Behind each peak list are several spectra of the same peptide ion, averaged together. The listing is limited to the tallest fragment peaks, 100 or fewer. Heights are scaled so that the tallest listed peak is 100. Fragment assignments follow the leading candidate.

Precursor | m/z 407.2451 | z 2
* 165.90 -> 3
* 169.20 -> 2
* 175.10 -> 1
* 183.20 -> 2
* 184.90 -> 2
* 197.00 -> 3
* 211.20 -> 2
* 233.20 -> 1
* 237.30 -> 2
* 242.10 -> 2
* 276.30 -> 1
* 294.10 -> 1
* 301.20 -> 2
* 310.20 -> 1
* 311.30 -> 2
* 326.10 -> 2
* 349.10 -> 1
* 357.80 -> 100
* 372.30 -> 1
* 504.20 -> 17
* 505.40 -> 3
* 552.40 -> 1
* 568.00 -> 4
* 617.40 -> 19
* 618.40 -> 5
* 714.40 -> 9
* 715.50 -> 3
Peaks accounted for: y1 +R 175.10; y4 +DLT 504.20; y5 +L 617.40; y6 +P 714.40; y6^2+ 357.80; b2 +VP 197.00; a2 169.20; y4 isotope 505.40; y5 isotope 618.40; y6 isotope 715.50
Suggested sequence: VPLDLTR [0.99]
Mods: none
Explained intensity: 84%
Bond coverage: 4 of 6
Protein match: Uncharacterized protein C11D3.14c (SPAC11D3.14c, Q10093)
Residues: 66-72
Order not shown by the fragments: D4-T6

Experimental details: The specimen is from Schizosaccharomyces pombe. The fragments were produced by CID. Fragment masses are of low resolution, good to about 0.5 m/z.